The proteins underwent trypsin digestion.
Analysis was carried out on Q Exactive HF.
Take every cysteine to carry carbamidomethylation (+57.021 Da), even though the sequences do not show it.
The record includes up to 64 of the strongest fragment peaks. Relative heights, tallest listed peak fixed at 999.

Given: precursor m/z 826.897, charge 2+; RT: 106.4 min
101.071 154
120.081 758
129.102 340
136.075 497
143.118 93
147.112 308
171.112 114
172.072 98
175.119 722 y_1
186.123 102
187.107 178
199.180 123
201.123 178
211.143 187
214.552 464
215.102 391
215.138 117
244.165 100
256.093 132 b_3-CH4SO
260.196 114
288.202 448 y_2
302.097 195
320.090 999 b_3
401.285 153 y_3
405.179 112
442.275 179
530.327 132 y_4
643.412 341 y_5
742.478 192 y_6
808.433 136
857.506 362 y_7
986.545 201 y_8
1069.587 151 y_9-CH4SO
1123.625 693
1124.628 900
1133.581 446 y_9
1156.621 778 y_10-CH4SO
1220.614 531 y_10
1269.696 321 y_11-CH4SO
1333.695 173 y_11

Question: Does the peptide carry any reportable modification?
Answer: Yes. To report: oxidation on M3 and oxidation on M6.

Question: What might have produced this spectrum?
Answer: GDM(ox)LSM(ox)EDVLEILR (almost certain, 99%)

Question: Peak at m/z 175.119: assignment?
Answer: That's y_1 at m/z 175.119, in other words the last residue (R), charge 1+.